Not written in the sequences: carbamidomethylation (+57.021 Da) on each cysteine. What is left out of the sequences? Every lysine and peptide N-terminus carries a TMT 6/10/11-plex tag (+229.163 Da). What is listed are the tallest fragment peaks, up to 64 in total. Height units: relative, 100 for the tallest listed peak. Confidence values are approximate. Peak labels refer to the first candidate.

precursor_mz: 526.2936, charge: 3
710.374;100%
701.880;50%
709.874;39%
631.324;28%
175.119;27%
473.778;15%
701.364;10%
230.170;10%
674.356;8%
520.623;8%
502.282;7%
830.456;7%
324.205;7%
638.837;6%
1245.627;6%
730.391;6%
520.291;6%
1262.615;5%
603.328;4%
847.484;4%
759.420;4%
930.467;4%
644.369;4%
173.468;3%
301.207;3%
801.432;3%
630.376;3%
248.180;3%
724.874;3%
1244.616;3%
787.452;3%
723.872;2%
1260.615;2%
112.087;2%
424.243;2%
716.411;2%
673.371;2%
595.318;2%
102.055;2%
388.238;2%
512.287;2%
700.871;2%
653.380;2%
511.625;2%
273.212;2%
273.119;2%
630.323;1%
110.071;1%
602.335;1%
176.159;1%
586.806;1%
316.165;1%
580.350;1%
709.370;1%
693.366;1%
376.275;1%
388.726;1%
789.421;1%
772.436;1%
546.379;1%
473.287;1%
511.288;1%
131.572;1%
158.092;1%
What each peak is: y1 = 175.12; y3++ = 324.21; y4++ = 388.73; y5 = 847.48; y5++ = 424.24; y6++ = 473.78; y8++ = 595.32; y9++ = 638.84; b1 = 301.21; b2 = 388.24; b3 = 502.28; b4 = 631.32; b5 = 730.39; b6 = 801.43; b7 = 930.47; b8++ = 644.37; b9++ = 701.88; y1-NH3 = 158.09; y2-NH3 = 273.12; y3-NH3 = 630.38; y4-NH3 = 759.42; y5-NH3 = 830.46; y8-NH3++ = 586.81; y9-NH3++ = 630.32; b9-NH3++ = 693.37; a1 = 273.21; a4 = 603.33; precursor-H2O+++ = 520.29; precursor-NH3+++ = 520.62; internal EKD = 602.34; internal AEKD = 673.37; immonium E = 102.06; immonium R-NH3 = 112.09; cleaved tag = 230.17
Top hit: ASNEVAEKDR
Chance of being right: 0.99
Mods: only the fixed ones
Formula: C60[13C]8H115N17[15N]2O23
Calculated monoisotopic mass: 1575.8622 Da
Mass error: -2.1 ppm
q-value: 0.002
Protein match: Glutathione S-transferase-like protein (CTHT_0066360, G0SGH6)
Position in protein: 48-57
Observed mass: 1575.859 Da
Termini: one end was not made by the enzyme

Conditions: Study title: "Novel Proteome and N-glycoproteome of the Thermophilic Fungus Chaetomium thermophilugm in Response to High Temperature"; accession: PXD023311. Sample origin: Thermochaetoides thermophila. Digestion protease: trypsin. Measured on Q Exactive Plus (HCD).